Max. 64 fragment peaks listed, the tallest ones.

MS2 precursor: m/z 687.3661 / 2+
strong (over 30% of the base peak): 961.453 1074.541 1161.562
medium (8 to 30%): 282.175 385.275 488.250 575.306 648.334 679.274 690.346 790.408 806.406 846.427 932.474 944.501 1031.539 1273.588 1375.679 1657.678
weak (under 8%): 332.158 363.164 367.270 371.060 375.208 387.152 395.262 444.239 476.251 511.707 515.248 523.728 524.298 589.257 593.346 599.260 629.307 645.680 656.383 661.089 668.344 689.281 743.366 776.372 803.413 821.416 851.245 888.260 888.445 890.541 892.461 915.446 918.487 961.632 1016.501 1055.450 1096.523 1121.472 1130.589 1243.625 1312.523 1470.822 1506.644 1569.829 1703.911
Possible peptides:
* VLSIN[+0.9840]GVDVTEAR (0.99)
Formula: C58H100N16O22; Monoisotopic mass: 1372.7198 Da; Precursor mass error: -1.6 ppm; Matched intensity: 46%; Bonds covered: 7 of 12; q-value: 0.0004; Species: Homo sapiens; Measured neutral mass: 1372.718 Da; Residues whose order the peaks leave open: V1-L2, G6-V7, T10-R13
Fragment ions: b3-H2O 282.175; int N[+0.9840]GVD 387.152; b4-H2O 395.262; y4 476.251; y5 575.306; y12-NH3++ 629.307; y6 690.346; y8 846.427; y9 961.453; y10 1074.541; y11 1161.562

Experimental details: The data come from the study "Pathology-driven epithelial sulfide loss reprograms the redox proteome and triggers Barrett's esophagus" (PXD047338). In terms of species, the sample is from Homo sapiens. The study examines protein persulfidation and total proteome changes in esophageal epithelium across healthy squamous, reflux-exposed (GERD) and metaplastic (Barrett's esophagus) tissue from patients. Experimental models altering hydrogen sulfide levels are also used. Sample conditions: material: esophageal biopsy. Proteolytic enzyme: trypsin. Spectra were acquired on timsTOF Pro 2.